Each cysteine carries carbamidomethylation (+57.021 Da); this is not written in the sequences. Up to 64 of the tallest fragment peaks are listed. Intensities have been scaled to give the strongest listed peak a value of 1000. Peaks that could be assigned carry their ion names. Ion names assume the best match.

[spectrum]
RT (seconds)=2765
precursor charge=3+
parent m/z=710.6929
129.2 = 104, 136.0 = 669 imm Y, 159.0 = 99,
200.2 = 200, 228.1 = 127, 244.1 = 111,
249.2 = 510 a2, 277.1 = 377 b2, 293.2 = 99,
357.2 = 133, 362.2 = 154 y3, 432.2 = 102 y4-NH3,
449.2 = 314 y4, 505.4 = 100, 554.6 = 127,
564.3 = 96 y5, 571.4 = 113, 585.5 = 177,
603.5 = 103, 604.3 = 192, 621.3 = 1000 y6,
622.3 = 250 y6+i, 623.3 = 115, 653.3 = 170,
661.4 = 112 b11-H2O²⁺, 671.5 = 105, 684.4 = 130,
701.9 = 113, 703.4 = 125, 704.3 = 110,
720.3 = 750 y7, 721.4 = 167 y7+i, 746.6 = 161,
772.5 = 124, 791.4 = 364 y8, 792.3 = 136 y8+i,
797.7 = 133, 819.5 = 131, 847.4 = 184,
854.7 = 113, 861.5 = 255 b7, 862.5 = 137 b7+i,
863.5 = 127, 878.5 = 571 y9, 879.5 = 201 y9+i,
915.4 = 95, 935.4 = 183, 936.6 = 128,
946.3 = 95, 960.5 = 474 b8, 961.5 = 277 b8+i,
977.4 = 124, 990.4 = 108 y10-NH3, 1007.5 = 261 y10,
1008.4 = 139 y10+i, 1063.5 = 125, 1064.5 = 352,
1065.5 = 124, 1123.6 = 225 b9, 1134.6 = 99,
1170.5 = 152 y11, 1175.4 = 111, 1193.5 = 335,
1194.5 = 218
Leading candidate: YLLDKLDVYESAVGDSNTK
Assignment confidence: 0.99
Molecular formula: C94H148N22O34
Calculated mass: 2129.0528 Da
Precursor error: +1.9 ppm
Intensity explained: 59%
Observed mass: 2129.057 Da
Order not shown by the fragments: Y1-L2, L3-D7, N17-K19

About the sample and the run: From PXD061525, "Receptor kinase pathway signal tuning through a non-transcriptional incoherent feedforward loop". Species: Arabidopsis thaliana. The proteins underwent trypsin digestion. Instrument = Orbitrap Fusion. Low-resolution MS/MS; allow 0.5 m/z on fragment masses.